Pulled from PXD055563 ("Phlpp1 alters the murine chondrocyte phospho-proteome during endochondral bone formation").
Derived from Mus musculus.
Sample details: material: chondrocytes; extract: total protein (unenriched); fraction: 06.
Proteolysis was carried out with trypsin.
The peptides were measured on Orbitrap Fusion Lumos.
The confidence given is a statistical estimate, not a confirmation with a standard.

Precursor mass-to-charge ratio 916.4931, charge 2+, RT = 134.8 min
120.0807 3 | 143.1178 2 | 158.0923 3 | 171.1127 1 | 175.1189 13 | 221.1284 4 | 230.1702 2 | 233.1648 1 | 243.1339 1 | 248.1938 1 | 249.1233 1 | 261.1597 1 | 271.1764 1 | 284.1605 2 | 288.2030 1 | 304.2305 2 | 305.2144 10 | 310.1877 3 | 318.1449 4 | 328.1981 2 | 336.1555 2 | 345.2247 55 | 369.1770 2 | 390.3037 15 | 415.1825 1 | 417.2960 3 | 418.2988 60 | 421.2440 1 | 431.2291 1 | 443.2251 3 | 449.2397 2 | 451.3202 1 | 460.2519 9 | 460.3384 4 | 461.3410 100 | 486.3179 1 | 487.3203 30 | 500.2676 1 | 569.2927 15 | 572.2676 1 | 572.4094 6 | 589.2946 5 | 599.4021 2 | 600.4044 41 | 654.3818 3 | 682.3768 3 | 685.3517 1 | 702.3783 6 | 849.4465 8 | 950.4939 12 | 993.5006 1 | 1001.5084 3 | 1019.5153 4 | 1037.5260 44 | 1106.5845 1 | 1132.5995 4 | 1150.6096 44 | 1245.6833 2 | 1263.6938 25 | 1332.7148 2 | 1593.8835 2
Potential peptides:
1) (+304.21)-LC(+47.98)LISTFLEDGIR, fairly confident
Molecular formula: C74[13C]7H135N17[15N]2O26S
Theoretical neutral mass: 1830.9722 Da
Bond coverage: 12 of 12
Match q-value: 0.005
Organism: Mus musculus
Neutral mass: 1830.972 Da
Order not fixed by the main ion series: none
Ions assigned: 175.12 y1, 288.20 y2, 345.22 y3, 460.25 y4, 589.29 y5, 702.38 y6, 849.45 y7, 950.49 y8, 1037.53 y9, 1150.61 y10, 1263.69 y11, 418.30 b1, 569.29 b2, 682.38 b3, 158.09 y1-NH3, 271.18 y2-NH3, 328.20 y3-NH3, 443.23 y4-NH3, 572.27 y5-NH3, 685.35 y6-NH3, 1019.52 y9-H2O, 1132.60 y10-H2O, 1245.68 y11-H2O, 390.30 a1, 654.38 a3, 143.12 int GI-CO, 171.11 int GI, 221.13 int TF-CO, 233.16 int FL-CO, 243.13 int LE, 249.12 int TF, 261.16 int FL, 318.14 int STF-H2O, 336.16 int STF, 415.18 int LEDG, 449.24 int ISTF, 120.08 imm(F), 305.21 cleaved tag